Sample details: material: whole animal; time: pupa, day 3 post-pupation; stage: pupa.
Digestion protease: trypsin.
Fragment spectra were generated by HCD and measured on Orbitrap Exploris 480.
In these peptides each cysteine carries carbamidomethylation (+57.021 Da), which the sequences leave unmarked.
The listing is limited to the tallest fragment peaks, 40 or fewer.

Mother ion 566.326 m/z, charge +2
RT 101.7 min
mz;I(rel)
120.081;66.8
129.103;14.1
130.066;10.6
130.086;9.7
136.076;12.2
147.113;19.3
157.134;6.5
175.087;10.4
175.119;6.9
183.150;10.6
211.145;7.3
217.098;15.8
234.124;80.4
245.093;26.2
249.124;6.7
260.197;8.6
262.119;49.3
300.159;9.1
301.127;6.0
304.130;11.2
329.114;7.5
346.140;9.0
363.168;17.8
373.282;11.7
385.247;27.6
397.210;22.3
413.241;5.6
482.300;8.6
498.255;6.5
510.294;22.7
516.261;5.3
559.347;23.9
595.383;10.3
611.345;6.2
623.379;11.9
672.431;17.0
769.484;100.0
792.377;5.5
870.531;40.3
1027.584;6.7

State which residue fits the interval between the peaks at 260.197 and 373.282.
A residue mass of 113.084, that of leucine or isoleucine (L/I), matches the observed gap of 113.085.

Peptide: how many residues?
10 amino acid residues.

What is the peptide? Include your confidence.
NFTPLGELLK
Match confidence: 0.99

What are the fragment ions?
m/z 147.113: y1
m/z 260.197: y2
m/z 373.282: y3
m/z 559.347: y5
m/z 672.431: y6
m/z 769.484: y7
m/z 385.247: y7++
m/z 870.531: y8
m/z 262.119: b2
m/z 363.168: b3
m/z 129.103: y1-H2O
m/z 130.086: y1-NH3
m/z 245.093: b2-NH3
m/z 346.140: b3-NH3
m/z 234.124: a2
m/z 183.150: internal PL-CO
m/z 211.145: internal PL
m/z 249.124: internal FT
m/z 397.210: internal PLGE
m/z 413.241: internal LGEL
m/z 510.294: internal PLGEL
m/z 623.379: internal PLGELL
m/z 120.081: Imm-F

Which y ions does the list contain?
y1, y2, y3, y5, y6, y7 and y8.

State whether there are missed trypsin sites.
No, none.

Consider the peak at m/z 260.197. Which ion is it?
m/z 260.197 is labelled y2, which refers to the last 2 residues (LK), charge 1+.